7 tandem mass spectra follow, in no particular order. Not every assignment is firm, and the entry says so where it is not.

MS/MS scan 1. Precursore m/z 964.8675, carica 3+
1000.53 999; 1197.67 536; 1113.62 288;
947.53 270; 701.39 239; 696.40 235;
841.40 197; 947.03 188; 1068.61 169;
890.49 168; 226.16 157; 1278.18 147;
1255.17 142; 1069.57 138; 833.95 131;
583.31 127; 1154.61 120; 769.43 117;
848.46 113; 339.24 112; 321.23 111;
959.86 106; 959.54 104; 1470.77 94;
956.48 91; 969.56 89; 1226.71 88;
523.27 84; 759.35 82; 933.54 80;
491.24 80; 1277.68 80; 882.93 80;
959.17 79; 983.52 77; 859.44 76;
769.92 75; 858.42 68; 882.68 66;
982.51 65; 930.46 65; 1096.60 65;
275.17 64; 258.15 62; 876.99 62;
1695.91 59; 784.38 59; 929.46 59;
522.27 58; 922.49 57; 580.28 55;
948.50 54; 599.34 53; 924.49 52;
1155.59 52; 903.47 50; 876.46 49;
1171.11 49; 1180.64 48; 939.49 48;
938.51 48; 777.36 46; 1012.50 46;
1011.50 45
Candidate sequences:
- KPLPD[-18.0106]HVSIVEPKDEILPTTPISEQK (confidence 0.75)
- KPLPDHVS[-18.0106]IVEPKDEILPTTPISEQK (confidence 0.10)
Same sequence; the site is what is uncertain.
Observed mass: 2891.581 Da
Peak labels, taking the likeliest candidate: 1000.53 is y9, 1197.67 is b11, 1113.62 is y10, 947.53 is b17^2+ iso1, 701.39 is y6, 696.40 is int. PKDEIL, 947.03 is b17^2+, 1068.61 is b10, 890.49 is b16^2+, 226.16 is b2, 1278.18 is y23^2+ iso1, 833.95 is b15^2+, 583.31 is int. PKDEI, 769.43 is b7, 848.46 is y15^2+, 339.24 is b3, 321.23 is b3-H2O, 1470.77 is y13, 969.56 is b9, 1226.71 is y11, 491.24 is y4, 1277.68 is y23^2+, 983.52 is y9-NH3, 982.51 is y9-H2O, 1096.60 is b20^2+, 275.17 is y2, 258.15 is y2-NH3, 1695.91 is y15, 599.34 is b11^2+, 903.47 is y8, 1180.64 is y21^2+, 938.51 is b17-NH3^2+

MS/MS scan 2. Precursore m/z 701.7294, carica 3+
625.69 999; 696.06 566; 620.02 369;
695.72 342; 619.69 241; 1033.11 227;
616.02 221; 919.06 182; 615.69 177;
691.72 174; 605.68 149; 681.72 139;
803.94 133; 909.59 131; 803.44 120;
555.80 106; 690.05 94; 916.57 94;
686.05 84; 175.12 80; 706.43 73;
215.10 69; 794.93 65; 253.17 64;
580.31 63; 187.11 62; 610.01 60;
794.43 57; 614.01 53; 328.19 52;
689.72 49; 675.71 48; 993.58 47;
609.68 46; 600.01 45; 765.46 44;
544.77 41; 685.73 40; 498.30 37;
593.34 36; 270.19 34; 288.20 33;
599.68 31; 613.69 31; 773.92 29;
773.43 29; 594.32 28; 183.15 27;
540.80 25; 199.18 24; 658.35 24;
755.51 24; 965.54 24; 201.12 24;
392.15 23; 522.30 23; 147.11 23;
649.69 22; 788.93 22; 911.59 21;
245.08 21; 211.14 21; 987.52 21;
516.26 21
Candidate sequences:
- IDLRPVLGEGVPILASFLR + a calcium ion in place of two protons (+37.947 Da) (site open) (confidence 0.75)
Observed mass: 2102.166 Da
Peak labels: 625.69 is y17^3+, 696.06 is parent-NH3^3+, 695.72 is parent-H2O^3+, 803.94 is y15^2+ iso1, 803.44 is y15^2+, 916.57 is y8, 175.12 is y1, 706.43 is y6, 794.93 is y15-NH3^2+, 794.43 is y15-H2O^2+, 544.77 is b10^2+, 498.30 is b4, 593.34 is y5, 270.19 is y2-H2O, 288.20 is y2, 594.32 is b11^2+, 201.12 is a2, 522.30 is y4, 516.26 is b9^2+

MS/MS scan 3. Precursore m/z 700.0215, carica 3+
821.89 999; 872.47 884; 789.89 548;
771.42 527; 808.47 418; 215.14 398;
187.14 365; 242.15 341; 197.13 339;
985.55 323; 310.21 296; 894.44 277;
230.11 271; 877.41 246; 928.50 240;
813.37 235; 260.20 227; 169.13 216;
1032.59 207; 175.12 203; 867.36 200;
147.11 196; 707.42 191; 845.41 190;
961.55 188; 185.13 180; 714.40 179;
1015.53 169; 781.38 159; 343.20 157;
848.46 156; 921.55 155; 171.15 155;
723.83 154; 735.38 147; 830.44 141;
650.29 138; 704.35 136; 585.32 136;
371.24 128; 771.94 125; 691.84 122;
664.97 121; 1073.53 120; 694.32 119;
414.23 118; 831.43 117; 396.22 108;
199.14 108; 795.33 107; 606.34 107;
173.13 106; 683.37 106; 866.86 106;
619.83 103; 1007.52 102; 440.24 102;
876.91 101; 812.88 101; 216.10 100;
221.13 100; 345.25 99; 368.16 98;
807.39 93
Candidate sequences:
- LTLQPVDNSTISLQM[+15.9949]GTNK and a sodium ion in place of a proton (+21.982 Da), position not fixed by the fragments (confidence 0.40)
Observed mass: 2097.043 Da
Peak labels: 821.89 is y15^2+, 789.89 is y15-CH4SO^2+, 215.14 is b2, 187.14 is a2, 197.13 is b2-H2O, 310.21 is b3-H2O, 894.44 is y8, 877.41 is y8-NH3, 813.37 is y15-NH3^2+, 147.11 is y1, 343.20 is int. TLQ, 723.83 is y13^2+, 830.44 is y8-CH4SO, 1073.53 is b10-H2O, 694.32 is y6, 1007.52 is y9, 876.91 is y16-H2O^2+, 812.88 is y15-H2O^2+

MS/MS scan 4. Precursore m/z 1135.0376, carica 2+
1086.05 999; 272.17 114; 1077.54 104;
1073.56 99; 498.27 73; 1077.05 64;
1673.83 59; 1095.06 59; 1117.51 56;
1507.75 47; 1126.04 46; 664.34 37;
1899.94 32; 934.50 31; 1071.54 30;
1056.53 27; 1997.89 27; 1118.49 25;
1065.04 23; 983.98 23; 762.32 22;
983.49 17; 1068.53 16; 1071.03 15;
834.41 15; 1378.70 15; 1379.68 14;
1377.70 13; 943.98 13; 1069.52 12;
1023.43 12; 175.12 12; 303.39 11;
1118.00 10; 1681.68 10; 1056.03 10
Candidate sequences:
- SSEPVQHEESIRKPS[+79.9663]PEPR (confidence 0.90)
Observed mass: 2268.061 Da | Stretches of unproven order: S1-E3, P4-E9, S10-K13, P14-S15, P16-E17
Peak labels: 1086.05 is parent-H3PO4^2+, 272.17 is y2, 498.27 is y4, 1673.83 is b15-H3PO4, 1507.75 is b13, 1126.04 is parent-H2O^2+, 664.34 is y6-H3PO4, 1899.94 is b17-H3PO4, 934.50 is y16-H3PO4^2+, 1997.89 is b17, 762.32 is y6, 983.49 is y16^2+, 1023.43 is b9, 175.12 is y1

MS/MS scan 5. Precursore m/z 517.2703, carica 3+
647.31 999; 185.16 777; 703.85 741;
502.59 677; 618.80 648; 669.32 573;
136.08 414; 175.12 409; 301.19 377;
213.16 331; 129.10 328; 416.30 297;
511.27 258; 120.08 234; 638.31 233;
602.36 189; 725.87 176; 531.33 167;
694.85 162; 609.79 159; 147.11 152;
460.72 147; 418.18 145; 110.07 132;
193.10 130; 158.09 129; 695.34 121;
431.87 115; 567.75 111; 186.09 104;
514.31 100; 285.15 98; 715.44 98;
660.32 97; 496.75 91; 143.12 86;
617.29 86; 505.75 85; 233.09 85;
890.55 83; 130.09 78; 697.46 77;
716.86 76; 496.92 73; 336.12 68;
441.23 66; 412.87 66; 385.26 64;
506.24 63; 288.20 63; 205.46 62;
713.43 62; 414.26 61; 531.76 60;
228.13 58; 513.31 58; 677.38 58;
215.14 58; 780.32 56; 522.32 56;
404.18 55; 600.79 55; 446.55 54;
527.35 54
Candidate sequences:
- VLTPEEQLADKLR and a calcium ion in place of two protons (+37.947 Da), position not fixed by the fragments (confidence 0.90)
Observed mass: 1548.789 Da
Peak labels: 185.16 is a2, 618.80 is y10^2+, 669.32 is y11^2+, 175.12 is y1, 213.16 is b2, 416.30 is y3, 511.27 is parent-H2O^3+, 602.36 is y5, 725.87 is y12^2+, 531.33 is y4, 609.79 is y10-H2O^2+, 158.09 is y1-NH3, 660.32 is y11-H2O^2+, 496.75 is y8-H2O^2+, 505.75 is y8^2+, 716.86 is y12-H2O^2+, 412.87 is y10^3+, 288.20 is y2, 513.31 is y4-H2O, 215.14 is int. LT, 446.55 is y11^3+

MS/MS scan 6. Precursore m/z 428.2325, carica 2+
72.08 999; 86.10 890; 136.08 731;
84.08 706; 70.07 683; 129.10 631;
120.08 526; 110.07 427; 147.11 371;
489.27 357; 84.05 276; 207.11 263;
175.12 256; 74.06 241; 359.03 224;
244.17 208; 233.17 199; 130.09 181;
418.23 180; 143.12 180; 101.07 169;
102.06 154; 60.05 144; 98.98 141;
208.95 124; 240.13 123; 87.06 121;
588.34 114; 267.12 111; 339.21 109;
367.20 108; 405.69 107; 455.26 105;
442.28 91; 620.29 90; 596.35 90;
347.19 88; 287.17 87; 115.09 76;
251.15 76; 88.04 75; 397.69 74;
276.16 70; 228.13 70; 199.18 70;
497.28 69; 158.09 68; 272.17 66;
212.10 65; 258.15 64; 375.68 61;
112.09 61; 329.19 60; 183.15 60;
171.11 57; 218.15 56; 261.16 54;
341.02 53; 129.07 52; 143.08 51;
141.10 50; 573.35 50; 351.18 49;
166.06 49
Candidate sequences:
- [-18.0106]-EGVVAAAEK (confidence 0.75)
Observed mass: 854.450 Da
Peak labels: 72.08 is V immonium, 84.08 is K-NH3 immonium, 129.10 is y1-H2O, 147.11 is y1, 489.27 is y5, 84.05 is a1, 130.09 is y1-NH3, 418.23 is y4, 102.06 is E immonium, 240.13 is a3, 588.34 is y6, 339.21 is a4, 367.20 is b4, 347.19 is y3, 276.16 is y2, 258.15 is y2-H2O

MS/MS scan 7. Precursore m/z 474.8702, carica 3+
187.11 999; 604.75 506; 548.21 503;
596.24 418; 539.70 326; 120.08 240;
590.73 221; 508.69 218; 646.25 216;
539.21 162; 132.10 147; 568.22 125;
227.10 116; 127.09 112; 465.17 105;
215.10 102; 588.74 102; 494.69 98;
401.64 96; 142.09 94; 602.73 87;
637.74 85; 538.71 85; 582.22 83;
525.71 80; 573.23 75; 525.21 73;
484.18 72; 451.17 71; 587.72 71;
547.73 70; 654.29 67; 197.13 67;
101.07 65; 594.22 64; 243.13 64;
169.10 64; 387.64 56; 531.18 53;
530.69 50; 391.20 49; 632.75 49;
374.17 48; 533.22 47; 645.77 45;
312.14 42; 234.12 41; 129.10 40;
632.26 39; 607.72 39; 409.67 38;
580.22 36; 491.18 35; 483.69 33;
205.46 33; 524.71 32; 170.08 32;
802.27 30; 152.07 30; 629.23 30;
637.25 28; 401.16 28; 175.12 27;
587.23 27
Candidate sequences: unknown
Observed mass: 1421.589 Da

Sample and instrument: This sample is of Homo sapiens origin. Recorded for this sample: material: anti-Flag immunoprecipitate from whole-cell lysate; extract: Flag affinity pull-down, SDS-PAGE gel bands. Protease for the digest: trypsin. Instrument: Q Exactive HF (fragmentation by HCD).